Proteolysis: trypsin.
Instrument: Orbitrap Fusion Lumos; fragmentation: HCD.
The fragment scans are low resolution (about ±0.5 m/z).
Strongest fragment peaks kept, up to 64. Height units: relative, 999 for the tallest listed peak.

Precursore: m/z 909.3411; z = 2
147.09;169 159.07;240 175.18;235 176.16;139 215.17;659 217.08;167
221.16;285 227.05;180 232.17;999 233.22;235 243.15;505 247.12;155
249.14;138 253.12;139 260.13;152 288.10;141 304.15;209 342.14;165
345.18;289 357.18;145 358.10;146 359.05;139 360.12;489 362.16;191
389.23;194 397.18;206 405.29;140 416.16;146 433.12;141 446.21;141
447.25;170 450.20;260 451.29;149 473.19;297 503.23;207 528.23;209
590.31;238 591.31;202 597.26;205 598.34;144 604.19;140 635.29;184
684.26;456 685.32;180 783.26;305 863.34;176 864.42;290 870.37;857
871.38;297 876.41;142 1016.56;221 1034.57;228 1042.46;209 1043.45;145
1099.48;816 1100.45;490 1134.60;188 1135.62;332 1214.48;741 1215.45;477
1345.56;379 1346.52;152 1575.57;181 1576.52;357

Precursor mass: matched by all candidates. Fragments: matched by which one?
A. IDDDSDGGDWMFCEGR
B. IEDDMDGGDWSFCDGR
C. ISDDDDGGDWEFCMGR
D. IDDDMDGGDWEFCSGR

The answer is IEDDMDGGDWSFCDGR, option B. Compare the matched b and y ions: 4 for A, 16 for B, 4 for C and 4 for D.

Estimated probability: 99%
Explained peaks: 159.07 immonium W, 175.18 y1+, 215.17 a2+, 232.17 y2+, 243.15 b2+, 358.10 b3+, 433.12 y4-NH3+, 450.20 y4+, 473.19 b4+, 597.26 y5+, 604.19 b5+, 684.26 y6+, 685.32 y6+ isotope, 870.37 y7+, 871.38 y7+ isotope, 1042.46 y9+, 1043.45 y9+ isotope, 1099.48 y10+, 1100.45 y10+ isotope, 1214.48 y11+, 1215.45 y11+ isotope, 1345.56 y12+, 1346.52 y12+ isotope, 1575.57 y14+